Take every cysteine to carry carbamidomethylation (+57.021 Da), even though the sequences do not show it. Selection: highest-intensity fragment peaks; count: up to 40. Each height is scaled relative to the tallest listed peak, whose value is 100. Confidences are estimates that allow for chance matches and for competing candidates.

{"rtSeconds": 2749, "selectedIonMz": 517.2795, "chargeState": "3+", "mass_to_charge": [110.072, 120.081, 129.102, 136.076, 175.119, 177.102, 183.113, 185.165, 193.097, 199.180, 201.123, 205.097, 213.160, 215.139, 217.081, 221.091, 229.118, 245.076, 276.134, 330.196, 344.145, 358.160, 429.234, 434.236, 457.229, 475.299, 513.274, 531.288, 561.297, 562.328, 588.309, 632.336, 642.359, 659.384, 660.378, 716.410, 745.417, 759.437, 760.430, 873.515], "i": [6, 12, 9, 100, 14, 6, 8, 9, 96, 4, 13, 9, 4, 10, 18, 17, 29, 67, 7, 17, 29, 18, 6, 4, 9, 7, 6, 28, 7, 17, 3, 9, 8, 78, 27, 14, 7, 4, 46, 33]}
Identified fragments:
| m/z | ion |
|---|---|
| 475.299 | y4 |
| 562.328 | y5 |
| 659.384 | y6 |
| 330.196 | y6++ |
| 760.430 | y7 |
| 873.515 | y8 |
| 221.091 | b2 |
| 129.102 | y1-H2O |
| 642.359 | y6-NH3 |
| 193.097 | a2 |
| 185.165 | internal-VI-CO |
| 201.123 | internal-ID-CO |
| 213.160 | internal-VI |
| 215.139 | internal-IT |
| 217.081 | internal-DE-CO |
| 229.118 | internal-ID |
| 245.076 | internal-DE |
| 344.145 | internal-DEV |
| 358.160 | internal-IDE |
| 457.229 | internal-IDEV |
| 136.076 | immonium Y |
Match: GYIDEVITPSATRK (prob. 0.90)
Modifications: none; Matched intensity: 78%; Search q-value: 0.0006; Protein: Propionyl-CoA carboxylase beta chain (SAMN04488557_1583, A0A1I7NCN1); Location: 471-484; Observed mass: 1548.817 Da; Stretches of unproven order: G1-Y2, I3-V6, A11-K14

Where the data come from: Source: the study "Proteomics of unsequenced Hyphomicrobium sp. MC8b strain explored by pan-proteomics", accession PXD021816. In terms of species, the sample is from Hyphomicrobium sp. MC8b. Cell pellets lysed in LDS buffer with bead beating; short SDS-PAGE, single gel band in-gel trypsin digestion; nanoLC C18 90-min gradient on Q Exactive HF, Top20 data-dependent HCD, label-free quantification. Sample details: strain: MC8b; material: cells; medium: mineral minimal medium; time: exponential phase; genome: PRJEB40967. Peptides were generated by digestion with trypsin. Instrument | Q Exactive HF.